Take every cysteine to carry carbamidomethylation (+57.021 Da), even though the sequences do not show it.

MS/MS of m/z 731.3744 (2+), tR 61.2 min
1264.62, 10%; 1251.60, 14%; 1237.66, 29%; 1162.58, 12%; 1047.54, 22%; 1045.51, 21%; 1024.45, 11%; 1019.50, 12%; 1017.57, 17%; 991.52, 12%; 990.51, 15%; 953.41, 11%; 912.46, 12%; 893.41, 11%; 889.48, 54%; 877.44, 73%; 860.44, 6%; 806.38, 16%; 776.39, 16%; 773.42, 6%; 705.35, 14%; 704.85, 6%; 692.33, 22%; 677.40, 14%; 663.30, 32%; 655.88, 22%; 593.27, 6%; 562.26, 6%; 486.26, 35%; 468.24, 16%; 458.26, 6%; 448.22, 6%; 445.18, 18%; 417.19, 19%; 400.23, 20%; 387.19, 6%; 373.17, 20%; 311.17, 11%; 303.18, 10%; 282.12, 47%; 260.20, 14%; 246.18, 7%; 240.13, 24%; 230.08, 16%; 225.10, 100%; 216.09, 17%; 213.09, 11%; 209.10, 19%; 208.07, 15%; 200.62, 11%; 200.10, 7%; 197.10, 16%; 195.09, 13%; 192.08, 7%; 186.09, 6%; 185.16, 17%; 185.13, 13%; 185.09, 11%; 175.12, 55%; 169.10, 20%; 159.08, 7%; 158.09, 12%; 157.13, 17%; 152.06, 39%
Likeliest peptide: SHGYKPDVFGNIK
Estimated confidence: 0.99
Could also be: n/a
Formula: C67H100N18O19
Calculated monoisotopic mass: 1460.7412 Da
Precursor mass error: -4.8 ppm
Protein: Membrane protein insertase YidC (yidC, Q5LW11)
Organism: Ruegeria pomeroyi
Precursor neutral mass: 1460.734 Da
Stretches of unproven order: S1-H2, P6-D7, V8-N11, I12-K13
Peak annotations: 197.10: a2, 225.10: b2, 260.20: y2, 282.12: b3, 417.19: a4, 445.18: b4, 593.27: b11-NH3^2, 677.40: y6, 889.48: y8, 1017.57: y9, 1237.66: y11

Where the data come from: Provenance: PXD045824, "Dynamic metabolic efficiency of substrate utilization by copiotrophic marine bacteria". Species listed for the study: Alteromonas macleodii and Ruegeria pomeroyi DSS-3. Sample conditions: strain: DSS-3; material: cells; medium: glucose + acetate. Proteins were proteolysed with trypsin. The mass spectrometer used for acquisition was Orbitrap Fusion.